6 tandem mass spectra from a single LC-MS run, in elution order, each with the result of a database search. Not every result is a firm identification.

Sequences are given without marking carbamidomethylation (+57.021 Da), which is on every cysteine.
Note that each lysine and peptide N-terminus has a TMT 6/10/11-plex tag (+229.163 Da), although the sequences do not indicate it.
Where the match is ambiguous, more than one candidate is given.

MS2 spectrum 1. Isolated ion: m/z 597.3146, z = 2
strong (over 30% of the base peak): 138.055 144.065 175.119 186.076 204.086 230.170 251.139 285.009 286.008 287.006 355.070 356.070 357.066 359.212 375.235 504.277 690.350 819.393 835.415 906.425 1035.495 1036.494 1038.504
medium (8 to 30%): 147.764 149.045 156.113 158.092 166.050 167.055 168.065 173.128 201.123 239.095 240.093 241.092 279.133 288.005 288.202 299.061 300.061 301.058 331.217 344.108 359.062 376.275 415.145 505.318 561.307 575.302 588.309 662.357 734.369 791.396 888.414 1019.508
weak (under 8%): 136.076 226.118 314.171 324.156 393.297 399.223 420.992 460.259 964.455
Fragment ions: y1 at 175.119 | y2 at 288.202 | y3 at 375.235 | y4 at 504.277 | y6 at 734.369 | y7 at 835.415 | b1 at 359.212 | b2 at 460.259 | b3 at 561.307 | b4 at 690.350 | b5 at 819.393 | b6 at 906.425 | b7 at 1019.508 | y1-NH3 at 158.092 | b6-H2O at 888.414 | a1 at 331.217 | a4 at 662.357 | a5 at 791.396 | prec-H2O++ at 588.309 | intact tag at 230.170
Peptide call: ETTEESLR - 0.99

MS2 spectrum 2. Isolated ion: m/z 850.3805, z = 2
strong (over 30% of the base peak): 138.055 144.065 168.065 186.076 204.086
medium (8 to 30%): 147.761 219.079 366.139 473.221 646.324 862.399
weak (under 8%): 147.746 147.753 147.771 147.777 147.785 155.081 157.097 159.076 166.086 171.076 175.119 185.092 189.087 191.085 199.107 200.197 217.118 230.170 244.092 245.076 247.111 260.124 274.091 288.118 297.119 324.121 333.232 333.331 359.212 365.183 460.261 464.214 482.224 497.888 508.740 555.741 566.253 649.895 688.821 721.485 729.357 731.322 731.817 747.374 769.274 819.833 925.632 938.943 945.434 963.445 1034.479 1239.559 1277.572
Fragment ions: y3 at 324.121 | b1 at 359.212 | b2 at 460.261 | b4 at 646.324 | b5 at 747.374 | b6 at 862.399 | b7 at 963.445 | b8 at 1034.479 | b10 at 1277.572 | y2-H2O at 159.076 | y3-CH4SO at 260.124 | b5-H2O at 729.357 | b7-H2O at 945.434 | intact tag at 230.170
Peptide call: ETADTDTADQVM(+15.99)AS - 0.90

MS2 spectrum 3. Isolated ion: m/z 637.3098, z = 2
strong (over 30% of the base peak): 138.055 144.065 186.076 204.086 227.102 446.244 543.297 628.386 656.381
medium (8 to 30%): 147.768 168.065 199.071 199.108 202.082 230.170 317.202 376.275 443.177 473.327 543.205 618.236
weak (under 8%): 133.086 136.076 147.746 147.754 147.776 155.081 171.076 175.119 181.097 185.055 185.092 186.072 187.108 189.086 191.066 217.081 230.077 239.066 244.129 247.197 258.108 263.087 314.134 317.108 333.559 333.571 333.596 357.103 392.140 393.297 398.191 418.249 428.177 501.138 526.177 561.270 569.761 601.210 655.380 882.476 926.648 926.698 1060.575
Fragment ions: y2 at 191.066 | y4 at 392.140 | y6 at 618.236 | b1 at 317.202 | b2 at 446.244 | b3 at 543.297 | b4 at 656.381 | b6 at 882.476 | y6-NH3 at 601.210 | a2 at 418.249 | a4 at 628.386 | int(PES) at 314.134 | int(SND) at 317.108 | int(PESN) at 428.177 | int(PESND) at 543.205 | intact tag at 230.170
Peptide call: SEPIPESNDG - 0.98

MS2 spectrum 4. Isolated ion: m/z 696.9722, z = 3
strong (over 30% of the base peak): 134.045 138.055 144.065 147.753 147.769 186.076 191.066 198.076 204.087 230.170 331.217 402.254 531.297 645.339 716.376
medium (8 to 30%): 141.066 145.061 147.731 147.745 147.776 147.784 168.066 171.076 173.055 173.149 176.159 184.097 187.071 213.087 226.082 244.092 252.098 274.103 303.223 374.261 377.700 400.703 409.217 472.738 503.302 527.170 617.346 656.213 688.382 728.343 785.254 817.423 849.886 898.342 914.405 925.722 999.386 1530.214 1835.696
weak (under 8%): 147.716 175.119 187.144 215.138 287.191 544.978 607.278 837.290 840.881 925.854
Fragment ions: -
Peptide call: no reliable match

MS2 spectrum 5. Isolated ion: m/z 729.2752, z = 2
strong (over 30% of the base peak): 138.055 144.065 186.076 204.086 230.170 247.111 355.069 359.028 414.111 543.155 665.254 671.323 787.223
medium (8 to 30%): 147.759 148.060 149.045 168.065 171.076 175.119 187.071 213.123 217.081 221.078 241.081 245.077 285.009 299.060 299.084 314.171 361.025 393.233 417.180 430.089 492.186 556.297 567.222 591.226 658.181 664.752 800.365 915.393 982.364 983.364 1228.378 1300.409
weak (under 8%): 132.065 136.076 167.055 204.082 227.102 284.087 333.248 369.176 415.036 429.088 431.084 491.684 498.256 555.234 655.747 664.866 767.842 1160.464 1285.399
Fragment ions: y1 at 148.060 | y2 at 299.084 | y3 at 414.111 | y4 at 543.155 | y5 at 658.181 | y6 at 787.223 | b1 at 393.233 | b2 at 556.297 | b3 at 671.323 | b4 at 800.365 | b5 at 915.393 | immonium Y at 136.076 | intact tag at 230.170
Peptide call: YYDEDEDEE, carrying a sodium ion in place of a proton (+21.982 Da) at an undetermined site - 0.90

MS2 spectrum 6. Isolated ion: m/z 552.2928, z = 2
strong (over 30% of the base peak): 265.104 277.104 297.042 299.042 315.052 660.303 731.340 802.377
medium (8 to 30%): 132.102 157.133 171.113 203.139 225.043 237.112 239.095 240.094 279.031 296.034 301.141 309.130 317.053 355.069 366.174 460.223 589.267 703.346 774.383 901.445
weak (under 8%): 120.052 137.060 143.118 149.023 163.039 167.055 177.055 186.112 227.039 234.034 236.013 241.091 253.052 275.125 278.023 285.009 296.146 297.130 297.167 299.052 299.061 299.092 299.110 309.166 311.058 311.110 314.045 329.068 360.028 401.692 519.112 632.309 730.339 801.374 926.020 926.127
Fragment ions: y1 at 132.102 | y2 at 203.139 | b2 at 460.223 | b3 at 589.267 | b4 at 660.303 | b5 at 731.340 | b6 at 802.377 | b7 at 901.445 | a4 at 632.309 | a5 at 703.346 | a6 at 774.383
Peptide call: DDEAAAVAL - 0.99

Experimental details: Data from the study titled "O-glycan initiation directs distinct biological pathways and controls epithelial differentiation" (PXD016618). Origin (species): Homo sapiens. The study asks which biological pathways depend on each of the three main O-glycan initiating enzymes (GalNAc-T1, T2, T3) in keratinocytes. Isogenic HaCaT knockout lines were compared with wild type using transcriptomics, phosphoproteomics and differential O-glycoproteomics. These runs are high pH fractions of one TMT10plex-labelled mix of wild type and knockout clones, enriched for O-glycopeptides by Jacalin lectin. Reduction, alkylation, tryptic digestion, neuraminidase desialylation, TMT10plex labelling of wild type and GALNT1/2/3 knockout clones, Jacalin lectin weak affinity enrichment, high pH fractionation; nanoLC on Orbitrap Fusion with HCD/ETD fragmentation. Experimental condition: run type: fraction series; strain: HaCaT; material: keratinocyte cell line; extract: Jacalin lectin enriched desialylated O-glycopeptides; method: TMT10plex, Orbitrap Fusion, HCD/ETD; mixed conditions: wild type, GALNT1 knockout, GALNT2 knockout, GALNT3 knockout (three clones each); fraction: high pH wash. Digestion was done with trypsin.